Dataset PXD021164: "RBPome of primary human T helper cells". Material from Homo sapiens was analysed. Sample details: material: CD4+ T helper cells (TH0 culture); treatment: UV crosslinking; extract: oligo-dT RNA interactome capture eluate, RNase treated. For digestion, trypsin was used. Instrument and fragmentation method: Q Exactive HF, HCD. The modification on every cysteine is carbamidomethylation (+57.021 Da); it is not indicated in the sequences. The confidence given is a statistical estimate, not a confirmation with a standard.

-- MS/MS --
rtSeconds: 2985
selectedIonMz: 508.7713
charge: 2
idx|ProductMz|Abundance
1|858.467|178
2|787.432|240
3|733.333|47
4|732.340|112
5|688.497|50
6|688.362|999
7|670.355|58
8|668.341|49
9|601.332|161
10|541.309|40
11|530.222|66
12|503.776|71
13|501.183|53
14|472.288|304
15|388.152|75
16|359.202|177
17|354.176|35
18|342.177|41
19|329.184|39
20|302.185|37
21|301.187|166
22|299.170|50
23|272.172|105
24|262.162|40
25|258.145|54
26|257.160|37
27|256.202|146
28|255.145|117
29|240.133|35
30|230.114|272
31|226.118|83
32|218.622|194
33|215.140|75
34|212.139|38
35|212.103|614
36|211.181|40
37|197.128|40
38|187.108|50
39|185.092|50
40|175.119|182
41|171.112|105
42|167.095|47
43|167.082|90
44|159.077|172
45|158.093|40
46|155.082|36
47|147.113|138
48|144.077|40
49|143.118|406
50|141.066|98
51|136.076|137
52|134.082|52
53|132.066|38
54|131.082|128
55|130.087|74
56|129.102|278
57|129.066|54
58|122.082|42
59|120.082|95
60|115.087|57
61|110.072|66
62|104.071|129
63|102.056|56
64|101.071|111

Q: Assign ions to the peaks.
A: 175.119: y1, 272.172: y2, 359.202: y3, 472.288: y4, 601.332: y5, 688.362: y6, 787.432: y7, 858.467: y8, 159.077: b2, 230.114: b3, 329.184: b4, 158.093: y1-17, 255.145: y2-17, 342.177: y3-17, 670.355: y6-18, 141.066: b2-18, 212.103: b3-18, 131.082: a2, 301.187: a4, 143.118: internal AV-28, 167.082: internal SP-18, 171.112: internal AV, 185.092: internal SP, 187.108: internal VS, 240.133: internal SAV-18, 258.145: internal SAV, 102.056: immonium E

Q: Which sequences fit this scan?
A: ASAVSELSPR
Certainty: 0.99

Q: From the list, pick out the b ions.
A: b2, b3 and b4.

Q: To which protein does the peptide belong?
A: Thyroid hormone receptor-associated protein 3 (THRAP3, Q9Y2W1), residues 236 to 245.